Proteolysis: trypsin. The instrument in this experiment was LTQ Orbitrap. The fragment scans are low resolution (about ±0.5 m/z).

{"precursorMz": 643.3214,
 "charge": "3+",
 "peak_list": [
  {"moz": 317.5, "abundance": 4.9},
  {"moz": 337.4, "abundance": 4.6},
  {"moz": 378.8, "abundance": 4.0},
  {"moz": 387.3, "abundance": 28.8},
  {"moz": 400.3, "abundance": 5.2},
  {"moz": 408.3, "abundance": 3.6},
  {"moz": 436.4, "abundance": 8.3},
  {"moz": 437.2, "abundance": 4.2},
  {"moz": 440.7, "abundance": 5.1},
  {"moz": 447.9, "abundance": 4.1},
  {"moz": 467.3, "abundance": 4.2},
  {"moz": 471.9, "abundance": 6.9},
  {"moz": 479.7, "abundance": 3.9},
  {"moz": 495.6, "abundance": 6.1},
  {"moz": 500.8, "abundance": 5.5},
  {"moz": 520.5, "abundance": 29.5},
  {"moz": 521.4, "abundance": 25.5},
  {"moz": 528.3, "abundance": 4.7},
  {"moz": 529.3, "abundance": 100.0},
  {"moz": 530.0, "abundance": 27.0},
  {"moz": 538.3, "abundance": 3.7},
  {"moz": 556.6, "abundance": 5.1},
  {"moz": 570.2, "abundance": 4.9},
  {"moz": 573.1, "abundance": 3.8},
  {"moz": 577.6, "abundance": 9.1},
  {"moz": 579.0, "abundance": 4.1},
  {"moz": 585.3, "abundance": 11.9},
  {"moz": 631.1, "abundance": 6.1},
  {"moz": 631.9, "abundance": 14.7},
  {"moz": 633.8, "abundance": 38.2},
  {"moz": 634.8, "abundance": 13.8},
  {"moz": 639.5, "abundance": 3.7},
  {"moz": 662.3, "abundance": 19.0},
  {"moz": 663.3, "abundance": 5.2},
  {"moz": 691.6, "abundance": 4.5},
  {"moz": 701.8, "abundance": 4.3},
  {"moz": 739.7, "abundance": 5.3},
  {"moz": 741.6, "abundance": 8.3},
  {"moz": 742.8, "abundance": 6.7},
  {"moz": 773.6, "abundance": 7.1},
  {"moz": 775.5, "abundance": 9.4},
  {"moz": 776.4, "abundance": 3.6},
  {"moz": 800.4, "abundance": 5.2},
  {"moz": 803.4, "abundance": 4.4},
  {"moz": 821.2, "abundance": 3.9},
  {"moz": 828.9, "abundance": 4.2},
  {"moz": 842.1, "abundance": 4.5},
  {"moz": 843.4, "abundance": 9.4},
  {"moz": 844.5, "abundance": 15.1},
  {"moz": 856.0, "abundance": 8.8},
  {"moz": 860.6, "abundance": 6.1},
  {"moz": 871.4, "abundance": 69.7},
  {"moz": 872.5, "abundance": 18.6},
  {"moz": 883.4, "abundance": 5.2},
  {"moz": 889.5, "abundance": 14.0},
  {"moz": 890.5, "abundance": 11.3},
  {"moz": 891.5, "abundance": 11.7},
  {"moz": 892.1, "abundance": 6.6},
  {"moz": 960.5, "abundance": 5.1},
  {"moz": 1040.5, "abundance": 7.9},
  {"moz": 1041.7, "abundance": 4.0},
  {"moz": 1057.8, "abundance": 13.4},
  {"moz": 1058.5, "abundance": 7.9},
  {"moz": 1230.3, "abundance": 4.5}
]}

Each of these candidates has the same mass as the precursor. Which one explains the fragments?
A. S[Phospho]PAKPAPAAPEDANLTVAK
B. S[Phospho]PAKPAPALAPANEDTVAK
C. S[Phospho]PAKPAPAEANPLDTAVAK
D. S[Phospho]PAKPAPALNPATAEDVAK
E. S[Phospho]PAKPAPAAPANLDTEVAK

(E)
How many b and y ions match? 11 for A, 9 for B, 8 for C, 6 for D and 19 for E.

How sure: almost certain, 99%
Ions assigned:
  662.3 y6
  775.5 y7
  889.5 y8
  960.5 y9
  1057.8 y10
  529.3 y10 2+
  800.4 b8
  871.4 b9
  436.4 b9 2+
  577.6 b12 2+
  633.8 b13 2+
  741.6 b15 2+
  856.0 b17 2+
  891.5 b18 2+
  773.6 b9-H3PO4
  387.3 b9-H3PO4 2+
  528.3 b12-H3PO4 2+
  585.3 b13-H3PO4 2+
  520.5 b11 2+ or y10-H2O 2+
  663.3 y6 iso1
  776.4 y7 iso1
  872.5 b9 iso1